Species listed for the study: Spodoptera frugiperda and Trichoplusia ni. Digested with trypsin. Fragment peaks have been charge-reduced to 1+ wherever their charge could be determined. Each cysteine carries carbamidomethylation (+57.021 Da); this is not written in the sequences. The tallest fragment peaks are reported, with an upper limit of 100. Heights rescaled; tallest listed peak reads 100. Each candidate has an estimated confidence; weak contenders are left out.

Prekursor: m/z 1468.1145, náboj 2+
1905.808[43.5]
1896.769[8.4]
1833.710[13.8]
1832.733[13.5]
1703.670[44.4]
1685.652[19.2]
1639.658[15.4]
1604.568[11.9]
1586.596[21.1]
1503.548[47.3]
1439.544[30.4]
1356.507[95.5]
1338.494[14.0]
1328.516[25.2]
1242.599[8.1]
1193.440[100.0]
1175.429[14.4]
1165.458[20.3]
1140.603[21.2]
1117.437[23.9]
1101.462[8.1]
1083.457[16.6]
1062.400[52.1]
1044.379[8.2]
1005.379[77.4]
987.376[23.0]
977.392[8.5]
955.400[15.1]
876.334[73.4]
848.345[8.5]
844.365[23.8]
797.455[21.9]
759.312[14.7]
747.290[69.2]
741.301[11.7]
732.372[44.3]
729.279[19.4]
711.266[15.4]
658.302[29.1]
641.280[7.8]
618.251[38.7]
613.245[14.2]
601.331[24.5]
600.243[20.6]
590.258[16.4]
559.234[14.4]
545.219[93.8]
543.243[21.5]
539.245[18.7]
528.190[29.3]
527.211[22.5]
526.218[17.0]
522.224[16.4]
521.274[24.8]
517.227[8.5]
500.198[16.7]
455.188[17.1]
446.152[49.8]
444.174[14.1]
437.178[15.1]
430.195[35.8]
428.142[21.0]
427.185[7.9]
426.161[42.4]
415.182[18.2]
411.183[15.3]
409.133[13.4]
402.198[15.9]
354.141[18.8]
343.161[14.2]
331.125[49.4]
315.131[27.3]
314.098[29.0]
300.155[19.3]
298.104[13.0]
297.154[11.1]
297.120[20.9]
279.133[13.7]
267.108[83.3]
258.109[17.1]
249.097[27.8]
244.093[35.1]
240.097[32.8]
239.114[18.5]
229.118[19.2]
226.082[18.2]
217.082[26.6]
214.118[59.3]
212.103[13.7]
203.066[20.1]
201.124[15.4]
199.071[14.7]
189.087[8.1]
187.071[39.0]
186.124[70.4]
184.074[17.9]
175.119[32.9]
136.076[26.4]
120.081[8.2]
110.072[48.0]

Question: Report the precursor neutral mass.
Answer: With 1.00728 as the proton mass, (m/z − 1.00728) × 2 = 2934.214 Da.

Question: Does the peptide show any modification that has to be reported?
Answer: Yes, it carries oxidation on M12.

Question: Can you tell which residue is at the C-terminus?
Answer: Leucine or isoleucine (L/I)

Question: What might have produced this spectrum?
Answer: HESTYEEEGMYM(+15.99)TVEQGEIDSENVI, confident

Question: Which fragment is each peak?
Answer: [(267.108, "b2"), (354.141, "b3"), (455.188, "b4"), (618.251, "b5"), (747.290, "b6"), (876.334, "b7"), (1005.379, "b8"), (1062.400, "b9"), (1193.440, "b10"), (1356.507, "b11"), (1503.548, "b12"), (1703.670, "b14"), (658.302, "y6-H2O"), (249.097, "b2-H2O"), (437.178, "b4-H2O"), (600.243, "b5-H2O"), (729.279, "b6-H2O"), (987.376, "b8-H2O"), (1175.429, "b10-H2O"), (1338.494, "b11-H2O"), (1439.544, "b12-CH4SO"), (1639.658, "b14-CH4SO"), (1685.652, "b14-H2O"), (1896.769, "b16-CH4SO"), (239.114, "a2"), (590.258, "a5"), (848.345, "a7"), (1328.516, "a11"), (297.120, "internal EQG-H2O"), (300.155, "internal GEI"), (315.131, "internal EQG"), (331.125, "internal SEN"), (343.161, "internal ENV"), (415.182, "internal GEID"), (430.195, "internal SENV"), (444.174, "internal EQGE"), (446.152, "internal DSEN"), (110.072, "imm(H)"), (136.076, "imm(Y)")]

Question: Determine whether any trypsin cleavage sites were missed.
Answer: None were missed.

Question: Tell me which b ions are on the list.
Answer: b2, b3, b4, b5, b6, b7, b8, b9, b10, b11, b12 and b14.

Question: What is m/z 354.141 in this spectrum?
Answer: The peak at m/z 354.141 belongs to b3, i.e. the first 3 residues (HES), charge 1+.

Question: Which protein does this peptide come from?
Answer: ATP-dependent 6-phosphofructokinase (LOC118270306, A0A2H1W9K4, Spodoptera frugiperda), residues 758 to 782.